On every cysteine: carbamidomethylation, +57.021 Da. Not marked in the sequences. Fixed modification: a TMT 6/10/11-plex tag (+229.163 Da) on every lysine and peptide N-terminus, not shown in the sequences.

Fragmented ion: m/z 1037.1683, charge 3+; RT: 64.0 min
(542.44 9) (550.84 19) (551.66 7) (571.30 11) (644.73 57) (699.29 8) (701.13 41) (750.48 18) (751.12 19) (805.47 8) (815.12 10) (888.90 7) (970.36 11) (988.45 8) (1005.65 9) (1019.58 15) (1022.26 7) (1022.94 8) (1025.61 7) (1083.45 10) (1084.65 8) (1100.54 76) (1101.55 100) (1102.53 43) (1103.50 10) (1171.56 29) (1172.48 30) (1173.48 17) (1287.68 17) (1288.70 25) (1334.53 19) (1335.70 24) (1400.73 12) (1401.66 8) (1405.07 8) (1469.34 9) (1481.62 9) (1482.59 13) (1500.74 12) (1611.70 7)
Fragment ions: 1101.55 (b8) | 1100.54 (y8) | 1102.53 (b8+i) | 701.13 (b10^2) | 1171.56 (y9) | 550.84 (y8^2) | 1334.53 (y10) | 750.48 (b11^2) | 1287.68 (b9) | 1400.73 (b10) | 970.36 (b14^2 or b7-H2O) | 571.30 (b3) | 1083.45 (y8-NH3) | 815.12 (b12^2) | 1481.62 (y11) | 1005.65 (b15^2) | 1401.66 (b10+i) | 988.45 (b7) | 699.29 (b4) | 888.90 (b13^2)
What it could be: {"EVIQSDSLWLVEFYAPWCGHCQR": "99%"}
Formula: C138[13C]4H206N35[15N]O39S2
Theoretical neutral mass: 3108.4789 Da
Precursor error: +1.3 ppm
Bond coverage: 11 of 22
Source protein: Protein disulfide-isomerase A6 (PDIA6, Q15084)
Protein positions: 38-60
Measured neutral mass: 3108.483 Da
Order taken from the database: E1-I3, S5-S7, P16-R23

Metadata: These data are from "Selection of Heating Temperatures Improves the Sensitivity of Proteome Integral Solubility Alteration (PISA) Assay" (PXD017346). Sample species: Homo sapiens. Lysates reduced (TCEP), alkylated (iodoacetamide), SP3 on-bead Lys-C/trypsin digestion, TMT labelling, pooling, high-pH reversed-phase fractionation into 24 fractions; LC-MS/MS with FAIMS on Orbitrap Fusion. Recorded for this sample: material: cell line lysate. Digested with trypsin. The instrument in this experiment was Orbitrap Fusion; ions were fragmented by CID. The fragment scans are low resolution (about ±0.5 m/z).